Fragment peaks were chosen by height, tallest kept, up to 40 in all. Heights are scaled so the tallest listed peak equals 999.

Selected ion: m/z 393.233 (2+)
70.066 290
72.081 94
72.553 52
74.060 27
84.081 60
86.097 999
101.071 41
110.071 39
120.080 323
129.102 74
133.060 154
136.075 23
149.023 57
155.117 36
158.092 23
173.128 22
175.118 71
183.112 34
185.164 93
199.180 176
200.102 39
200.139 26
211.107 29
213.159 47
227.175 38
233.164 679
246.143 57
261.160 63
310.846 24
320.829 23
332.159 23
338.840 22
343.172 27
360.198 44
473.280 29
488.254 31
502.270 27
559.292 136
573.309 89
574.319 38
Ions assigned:
  175.118 y1
  360.198 y3
  488.254 y4
  559.292 y5
  227.175 b2
  158.092 y1-NH3
  343.172 y3-NH3
  199.180 a2
  86.097 Imm-L/I
  101.071 Imm-Q
Candidate peptides:
* LLAQQGR | 95%
Mods: none
Chemical formula: C33H60N12O10
Calculated monoisotopic mass: 784.4555 Da
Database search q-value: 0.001
From protein: Putative Cytochrome c552 (NITMOv2_3833, A0A0K2GHW9)
Organism: Nitrospira moscoviensis
Precursor neutral mass: 784.451 Da
Order not fixed by the main ion series: Q5-G6

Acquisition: The sample was prepared from Nitrospira moscoviensis. Conditions of this sample: run type: fraction series; strain: M-1; genome: NZ_CP011801.1; material: cells; medium: NOB mineral salts medium with nitrite; setting: membrane bioreactor, steady state; extract: soluble protein fraction, high pH reversed-phase fractionated; fraction: high pH fraction 3. Enzyme: trypsin. The spectra were recorded on Q Exactive.